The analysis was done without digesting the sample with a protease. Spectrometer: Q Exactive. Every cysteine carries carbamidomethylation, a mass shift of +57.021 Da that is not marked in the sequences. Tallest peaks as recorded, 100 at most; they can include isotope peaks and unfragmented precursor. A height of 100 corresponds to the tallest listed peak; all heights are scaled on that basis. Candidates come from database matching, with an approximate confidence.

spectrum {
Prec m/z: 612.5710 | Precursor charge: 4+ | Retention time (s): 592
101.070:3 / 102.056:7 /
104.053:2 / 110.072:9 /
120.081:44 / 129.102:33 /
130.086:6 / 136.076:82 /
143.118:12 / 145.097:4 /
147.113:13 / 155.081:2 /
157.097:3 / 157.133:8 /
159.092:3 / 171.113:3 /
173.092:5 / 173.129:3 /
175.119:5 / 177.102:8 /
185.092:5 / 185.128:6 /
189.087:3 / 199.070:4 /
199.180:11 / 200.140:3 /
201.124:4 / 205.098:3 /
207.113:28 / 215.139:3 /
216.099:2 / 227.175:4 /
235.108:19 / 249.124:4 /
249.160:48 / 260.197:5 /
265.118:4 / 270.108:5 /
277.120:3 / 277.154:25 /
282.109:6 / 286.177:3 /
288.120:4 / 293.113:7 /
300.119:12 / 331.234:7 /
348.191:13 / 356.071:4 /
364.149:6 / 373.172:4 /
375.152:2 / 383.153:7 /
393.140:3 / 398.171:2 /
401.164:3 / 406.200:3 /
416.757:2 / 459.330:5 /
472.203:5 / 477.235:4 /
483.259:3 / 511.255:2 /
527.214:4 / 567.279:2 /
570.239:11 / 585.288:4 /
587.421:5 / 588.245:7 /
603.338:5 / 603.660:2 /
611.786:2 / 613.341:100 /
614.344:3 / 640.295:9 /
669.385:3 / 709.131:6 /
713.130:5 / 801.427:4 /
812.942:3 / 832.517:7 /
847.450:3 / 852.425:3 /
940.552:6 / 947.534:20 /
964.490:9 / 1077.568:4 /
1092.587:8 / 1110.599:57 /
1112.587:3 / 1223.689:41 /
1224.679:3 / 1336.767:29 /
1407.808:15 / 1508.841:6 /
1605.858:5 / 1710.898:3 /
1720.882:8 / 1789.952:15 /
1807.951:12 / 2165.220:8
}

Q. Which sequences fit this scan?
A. LYAYEPSDTALLYDNMKKALK
Chance of being right: 99%
Runners-up: n/a

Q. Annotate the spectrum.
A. 102.06 E immonium, 104.05 M immonium, 129.10 y1-H2O, 130.09 y1-NH3, 136.08 Y immonium, 145.10 internal-TA-CO, 147.11 y1, 155.08 internal-TA-H2O, 157.10 internal-PS-CO, 157.13 internal-AL-CO, 173.09 internal-TA, 185.09 internal-PS, 185.13 internal-AL, 199.18 internal-LL-CO, 200.14 internal-KA, 207.11 internal-YA-CO, 227.18 internal-LL, 235.11 internal-YA, 249.16 a2, 260.20 y2, 265.12 internal-YE-CO, 270.11 internal-DTA-H2O, 277.15 b2, 282.11 internal-PSD-H2O, 286.18 internal-TAL, 288.12 internal-DTA, 293.11 internal-YE, 300.12 internal-PSD, 331.23 y3, 348.19 b3, 364.15 internal-AYE, 375.15 internal-SDTA, 393.14 internal-YDN, 398.17 internal-YAY, 401.16 internal-PSDT, 416.76 y7++, 459.33 y4, 472.20 internal-PSDTA, 483.26 a4, 511.26 b4, 527.21 internal-YAYE, 585.29 internal-PSDTAL, 587.42 y5, 603.34 y10-H2O++, 640.30 b5, 832.52 y7, 847.45 y15-NH3++, 947.53 y8, 1092.59 y9-H2O, 1110.60 y9, 1223.69 y10, 1336.77 y11, 1407.81 y12, 1508.84 y13, 1605.86 y14-H2O, 1710.90 y15, 1789.95 y16-H2O, 1807.95 y16

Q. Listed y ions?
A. y1, y2, y3, y4, y5, y7, y8, y9, y10, y11, y12, y13, y15 and y16.

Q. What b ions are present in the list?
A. b2, b3, b4 and b5.

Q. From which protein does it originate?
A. Anterior gradient protein 2 homolog (Agr2, O88312), residues 149 to 169.